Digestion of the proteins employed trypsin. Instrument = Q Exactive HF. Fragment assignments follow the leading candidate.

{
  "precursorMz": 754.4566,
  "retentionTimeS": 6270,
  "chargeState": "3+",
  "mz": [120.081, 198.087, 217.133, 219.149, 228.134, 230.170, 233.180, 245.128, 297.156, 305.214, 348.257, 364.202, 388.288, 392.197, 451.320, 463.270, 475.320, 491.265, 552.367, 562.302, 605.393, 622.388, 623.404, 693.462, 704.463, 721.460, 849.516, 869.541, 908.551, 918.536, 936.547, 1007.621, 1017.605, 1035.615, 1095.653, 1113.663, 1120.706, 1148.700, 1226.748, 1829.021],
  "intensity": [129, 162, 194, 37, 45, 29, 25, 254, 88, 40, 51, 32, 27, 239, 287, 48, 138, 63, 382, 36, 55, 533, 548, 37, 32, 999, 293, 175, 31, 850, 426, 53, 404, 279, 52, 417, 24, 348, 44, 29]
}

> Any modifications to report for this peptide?
Yes, the following: a TMTpro tag on the N-terminus and a TMTpro tag on K15.

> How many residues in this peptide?
Peptide length = 15 residues.

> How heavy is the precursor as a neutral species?
Result 2260.348 Da; calc: (m/z − 1.00728) × 3.

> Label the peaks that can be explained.
y1 +K[TMTpro]	451.320
y2 +T	552.367
y3 +A	623.404
y5 +FV	869.541
y7 +PF	1113.663
y8 +L	1226.748
b2 +[TMTpro]-GI	475.320
b3 +F	622.388
b4 +V	721.460
b5 +Q	849.516
b6 +S	936.547
b7 +V	1035.615
b8 +L	1148.700
y3-18	605.393
y4-18	704.463
y7-18	1095.653
b6-18	918.536
b7-18	1017.605
a4	693.462
a6	908.551
a7	1007.621
a8	1120.706
internal-PF-28	217.133
internal-VQ	228.134
internal-PF	245.128
internal-PFF	392.197
internal-PFFV	491.265
internal-PFFVA	562.302
F immonium	120.081
cleaved tag	305.214

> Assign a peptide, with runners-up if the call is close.
[TMTpro]-GIFVQSVLPFFVATK[TMTpro]
Confidence: 99%

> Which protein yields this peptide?
Very-long-chain 3-oxoacyl-CoA reductase (Hsd17b12, Q6P7R8), residues 224 to 238.

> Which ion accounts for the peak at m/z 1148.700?
m/z 1148.700 corresponds to b8, i.e. the first 8 residues (GIFVQSVL), charge 1+.

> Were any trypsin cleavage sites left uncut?
Missed cleavages: none.